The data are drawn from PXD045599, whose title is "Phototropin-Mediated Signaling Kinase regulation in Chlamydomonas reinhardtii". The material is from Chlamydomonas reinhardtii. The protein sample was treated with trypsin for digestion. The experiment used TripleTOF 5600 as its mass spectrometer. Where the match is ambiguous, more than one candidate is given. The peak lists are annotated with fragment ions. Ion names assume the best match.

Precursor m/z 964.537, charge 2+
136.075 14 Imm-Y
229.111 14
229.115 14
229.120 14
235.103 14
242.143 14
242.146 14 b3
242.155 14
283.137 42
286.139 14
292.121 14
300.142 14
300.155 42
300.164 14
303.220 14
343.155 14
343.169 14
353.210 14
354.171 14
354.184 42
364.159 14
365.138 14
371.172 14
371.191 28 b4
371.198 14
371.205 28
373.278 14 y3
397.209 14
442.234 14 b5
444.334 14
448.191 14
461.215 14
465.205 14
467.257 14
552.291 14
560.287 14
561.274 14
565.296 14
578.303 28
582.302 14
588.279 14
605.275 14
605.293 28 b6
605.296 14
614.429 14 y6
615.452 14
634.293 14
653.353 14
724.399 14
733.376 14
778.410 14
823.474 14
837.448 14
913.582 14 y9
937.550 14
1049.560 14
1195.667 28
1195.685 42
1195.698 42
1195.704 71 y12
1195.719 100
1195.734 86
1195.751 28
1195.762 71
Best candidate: AAVEAYQPGQALDVAALLK
P(correct): 90%
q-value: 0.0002; Source protein: Large ribosomal subunit protein uL3c (CHLRE_48g761197v5, A8JE35); Position in protein: 131-149; Precursor neutral mass: 1927.059 Da